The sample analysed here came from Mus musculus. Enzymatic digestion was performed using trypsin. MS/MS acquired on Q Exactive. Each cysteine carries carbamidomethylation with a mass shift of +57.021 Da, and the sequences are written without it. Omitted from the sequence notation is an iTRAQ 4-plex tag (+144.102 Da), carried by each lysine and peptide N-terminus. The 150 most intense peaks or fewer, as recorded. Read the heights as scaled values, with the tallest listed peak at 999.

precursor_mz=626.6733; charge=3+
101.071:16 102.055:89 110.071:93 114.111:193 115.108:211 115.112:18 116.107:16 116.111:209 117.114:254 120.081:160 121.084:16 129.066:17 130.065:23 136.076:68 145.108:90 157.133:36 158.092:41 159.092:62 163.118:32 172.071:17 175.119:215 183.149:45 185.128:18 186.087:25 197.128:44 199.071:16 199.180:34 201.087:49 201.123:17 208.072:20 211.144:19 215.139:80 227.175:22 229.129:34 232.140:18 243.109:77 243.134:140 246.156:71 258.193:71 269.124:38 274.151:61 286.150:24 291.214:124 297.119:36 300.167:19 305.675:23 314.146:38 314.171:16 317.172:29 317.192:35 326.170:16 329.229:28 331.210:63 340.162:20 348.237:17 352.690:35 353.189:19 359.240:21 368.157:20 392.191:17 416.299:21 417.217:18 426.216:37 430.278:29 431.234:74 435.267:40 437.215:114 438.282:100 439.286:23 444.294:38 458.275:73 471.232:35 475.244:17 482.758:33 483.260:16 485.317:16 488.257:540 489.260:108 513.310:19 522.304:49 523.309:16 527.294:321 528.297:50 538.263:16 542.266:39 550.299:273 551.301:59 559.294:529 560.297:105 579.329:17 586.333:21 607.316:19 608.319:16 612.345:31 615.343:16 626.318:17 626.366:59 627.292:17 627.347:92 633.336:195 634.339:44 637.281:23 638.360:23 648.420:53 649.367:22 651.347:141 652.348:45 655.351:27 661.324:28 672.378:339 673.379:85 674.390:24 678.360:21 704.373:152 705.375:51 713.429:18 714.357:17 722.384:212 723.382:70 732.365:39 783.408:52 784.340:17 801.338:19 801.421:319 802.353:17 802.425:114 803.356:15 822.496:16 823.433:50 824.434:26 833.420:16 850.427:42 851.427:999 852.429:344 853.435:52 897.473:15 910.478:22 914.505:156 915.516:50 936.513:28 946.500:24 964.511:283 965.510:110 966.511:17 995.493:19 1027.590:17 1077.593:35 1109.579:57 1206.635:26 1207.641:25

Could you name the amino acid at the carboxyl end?
Residue: arginine (R).

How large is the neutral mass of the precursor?
The m/z less the proton mass (1.00728), all multiplied by 3, is 1876.998 Da.

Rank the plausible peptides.
EYLTAEILELAGNAAR
Confidence: 99%
Also possible: none

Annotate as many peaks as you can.
851.427 b6 | 488.257 y5 | 559.294 y6 | 852.429 b6 13C | 672.378 y7 | 801.421 y8 | 964.511 b7 | 550.299 b3 | 117.114 tag reporter | 175.119 y1 | 722.384 b5 | 115.108 tag reporter | 116.111 tag reporter | 633.336 b4-H2O | 114.111 tag reporter | 914.505 y9 | 704.373 b5-H2O | 651.347 b4 | 243.134 internal-EI | 802.425 y8 13C | 437.215 b2 | 965.510 b7 13C | 489.260 y5 13C | 560.297 y6 13C | 145.108 cleaved tag | 102.055 imm E | 673.379 y7 13C | 215.139 internal-LT | 243.109 internal-AGN | 431.234 y4 | 246.156 y2 | 723.382 b5 13C | 136.076 imm Y | 274.151 b1 | 551.301 b3 13C | 783.408 y8-H2O | 853.435 b6 13C2 | 705.375 b5-H2O 13C | 915.516 y9 13C | 823.433 a6 | 522.304 a3 | 201.087 internal-AE | 652.348 b4 13C | 634.339 b4-H2O 13C | 197.128 internal-LT-H2O | 158.092 y1-NH3 | 542.266 y6-NH3 | 314.146 internal-AGNA | 157.133 internal-LA-CO | 1077.593 b8 | 471.232 y5-NH3 | 317.192 y3 | 199.180 internal-IL-CO | 229.129 y2-NH3 | 936.513 a7 | 655.351 y7-NH3 | 1206.635 b9 | 824.434 a6 13C | 186.087 internal-NA | 1207.641 b9 13C | 946.500 b7-H2O | 227.175 internal-IL | 300.167 y3-NH3 | 115.112 tag reporter | 185.128 internal-LA | 129.066 internal-AG | 172.071 internal-GN | 1027.590 y10 | 966.511 b7 13C2 | 116.107 tag reporter | 101.071 internal-AG-CO | 833.420 b6-H2O | 314.171 internal-AEI | 523.309 a3 13C | 897.473 y9-NH3